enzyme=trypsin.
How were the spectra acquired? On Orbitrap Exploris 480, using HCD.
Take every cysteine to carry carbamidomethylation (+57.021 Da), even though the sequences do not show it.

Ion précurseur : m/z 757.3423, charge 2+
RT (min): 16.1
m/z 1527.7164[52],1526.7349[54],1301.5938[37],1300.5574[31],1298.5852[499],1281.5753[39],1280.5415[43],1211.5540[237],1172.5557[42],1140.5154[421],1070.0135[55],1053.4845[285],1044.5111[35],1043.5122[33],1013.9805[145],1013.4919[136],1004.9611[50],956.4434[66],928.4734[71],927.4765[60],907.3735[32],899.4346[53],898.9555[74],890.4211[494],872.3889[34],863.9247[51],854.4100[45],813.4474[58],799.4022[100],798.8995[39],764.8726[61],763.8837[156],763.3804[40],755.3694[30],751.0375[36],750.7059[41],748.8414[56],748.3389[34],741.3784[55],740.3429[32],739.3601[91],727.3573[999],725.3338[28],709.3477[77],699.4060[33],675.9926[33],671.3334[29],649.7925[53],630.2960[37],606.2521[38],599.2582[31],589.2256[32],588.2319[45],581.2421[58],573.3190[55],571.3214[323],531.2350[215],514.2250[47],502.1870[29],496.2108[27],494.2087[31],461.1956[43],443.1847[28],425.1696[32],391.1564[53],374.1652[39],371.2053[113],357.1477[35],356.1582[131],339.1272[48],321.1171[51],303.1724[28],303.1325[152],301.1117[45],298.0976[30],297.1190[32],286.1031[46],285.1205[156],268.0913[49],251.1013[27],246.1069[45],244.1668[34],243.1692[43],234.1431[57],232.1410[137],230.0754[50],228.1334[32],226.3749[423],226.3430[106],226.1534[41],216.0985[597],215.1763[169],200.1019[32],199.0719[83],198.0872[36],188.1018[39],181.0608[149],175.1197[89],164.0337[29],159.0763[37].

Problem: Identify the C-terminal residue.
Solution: K = lysine.

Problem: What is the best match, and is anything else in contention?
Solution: SQSASYYPVCHSK
Certainty: very strong

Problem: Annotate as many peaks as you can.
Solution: {"y(6)": 727.3573, "b(2)": 216.0985, "y(11)": 1298.5852, "y(7)": 890.4211, "y(9)": 1140.5154, "y(8)": 1053.4845, "y(10)": 1211.5540, "y(4)": 531.2350, "b(3)-H2O": 285.1205, "b(3)": 303.1325, "b(4)-H2O": 356.1582, "y(3)": 371.2053, "b(2)-NH3": 199.0719, "y(6)-H2O": 709.3477, "y(2)": 234.1431, "precursor-H2O 2+ M+1": 748.8414, "y(11) 2+": 649.7925, "b(3)-NH3": 286.1031, "int(SAS)": 246.1069, "b(5)": 461.1956, "b(11)": 1280.5415, "b(4)": 374.1652, "a(2)": 188.1018, "b(6)-H2O": 606.2521, "int(SA)": 159.0763, "b(2)-H2O": 198.0872, "precursor-H2O 2+": 748.3389, "int(CH)": 298.0976, "b(5)-H2O": 443.1847, "int(SY)": 251.1013}

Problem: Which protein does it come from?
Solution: Protein TANC2 (TANC2, Q9HCD6), residues 1720 to 1732.